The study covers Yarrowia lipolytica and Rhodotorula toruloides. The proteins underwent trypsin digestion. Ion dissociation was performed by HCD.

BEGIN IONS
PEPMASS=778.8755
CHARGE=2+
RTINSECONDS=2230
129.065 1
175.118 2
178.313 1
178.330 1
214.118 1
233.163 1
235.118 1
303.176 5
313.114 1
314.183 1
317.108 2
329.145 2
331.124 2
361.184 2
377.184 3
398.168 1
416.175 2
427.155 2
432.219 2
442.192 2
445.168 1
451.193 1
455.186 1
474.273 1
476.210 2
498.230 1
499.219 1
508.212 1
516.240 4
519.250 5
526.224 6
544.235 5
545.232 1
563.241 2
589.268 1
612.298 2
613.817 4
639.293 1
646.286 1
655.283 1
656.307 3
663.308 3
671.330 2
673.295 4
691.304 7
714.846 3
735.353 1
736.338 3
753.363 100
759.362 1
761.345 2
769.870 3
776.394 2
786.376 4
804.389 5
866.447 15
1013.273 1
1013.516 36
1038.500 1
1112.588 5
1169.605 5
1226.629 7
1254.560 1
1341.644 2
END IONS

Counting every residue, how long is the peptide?
15 residues long.

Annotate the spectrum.
175.118,y1
303.176,y2
432.219,y3
519.250,y4
656.307,y5
753.363,y6
866.447,y7
1013.516,y8
1112.588,y9
1169.605,y10
1226.629,y11
613.817,y11++
1341.644,y12
671.330,y12++
714.846,y13++
129.065,b2
331.124,b4
445.168,b6
544.235,b7
691.304,b8
804.389,b9
1038.500,b11
1254.560,b13
735.353,y6-H2O
736.338,y6-NH3
313.114,b4-H2O
427.155,b6-H2O
526.224,b7-H2O
673.295,b8-H2O
786.376,b9-H2O
516.240,a7
663.308,a8
776.394,a9
769.870,p-H2O++
214.118,internal GGV
235.118,internal PH
317.108,internal SDGG
329.145,internal DGGV
361.184,internal GGVF
451.193,internal PHSE

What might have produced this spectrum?
GASDGGVFIPHSEQR
Assignment confidence: 0.99

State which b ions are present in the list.
b2, b4, b6, b7, b8, b9, b11 and b13.

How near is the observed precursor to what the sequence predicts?
Calculated m/z: 778.8762; error: -0.9 ppm.

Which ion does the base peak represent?
Ion y6 is the peak at m/z 753.363: the last 6 residues (PHSEQR), charge 1+.